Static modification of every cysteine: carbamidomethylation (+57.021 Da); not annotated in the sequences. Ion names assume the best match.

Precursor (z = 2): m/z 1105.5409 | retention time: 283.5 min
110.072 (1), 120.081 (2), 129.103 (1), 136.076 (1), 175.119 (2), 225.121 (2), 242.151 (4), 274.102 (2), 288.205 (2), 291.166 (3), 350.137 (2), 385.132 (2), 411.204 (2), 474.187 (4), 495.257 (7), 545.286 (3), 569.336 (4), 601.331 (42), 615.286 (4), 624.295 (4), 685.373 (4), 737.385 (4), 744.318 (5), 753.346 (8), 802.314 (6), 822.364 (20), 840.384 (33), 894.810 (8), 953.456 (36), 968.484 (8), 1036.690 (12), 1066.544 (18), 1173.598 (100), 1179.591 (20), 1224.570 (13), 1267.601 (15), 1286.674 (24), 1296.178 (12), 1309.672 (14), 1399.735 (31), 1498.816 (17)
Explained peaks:
| m/z | ion |
|---|---|
| 291.17 | y3 +SGK |
| 495.26 | y5 +GF |
| 624.30 | y6 +E |
| 753.35 | y7 +E |
| 840.38 | y8 +S |
| 953.46 | y9 +L |
| 1066.54 | y10 +L |
| 274.10 | b3 +TGD |
| 474.19 | b5 +AE |
| 129.10 | y1-H2O |
| 822.36 | y8-H2O |
| 120.08 | immonium F |
Candidates:
1. TGDAEVSELELLLSEEGFSGK, 0.90
PTMs: none
Molecular formula: C95H152N22O38
Calculated monoisotopic mass: 2209.0638 Da
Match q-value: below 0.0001
Measured neutral mass: 2209.067 Da

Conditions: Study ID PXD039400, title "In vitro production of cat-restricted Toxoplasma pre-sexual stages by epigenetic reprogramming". The study's record names Homo sapiens and Toxoplasma gondii RH. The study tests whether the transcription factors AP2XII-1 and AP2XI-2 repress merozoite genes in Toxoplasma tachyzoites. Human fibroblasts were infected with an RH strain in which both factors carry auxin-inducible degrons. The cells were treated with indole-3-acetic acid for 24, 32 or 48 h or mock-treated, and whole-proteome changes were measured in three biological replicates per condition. Proteolysis: trypsin. Source instrument: Q Exactive HF.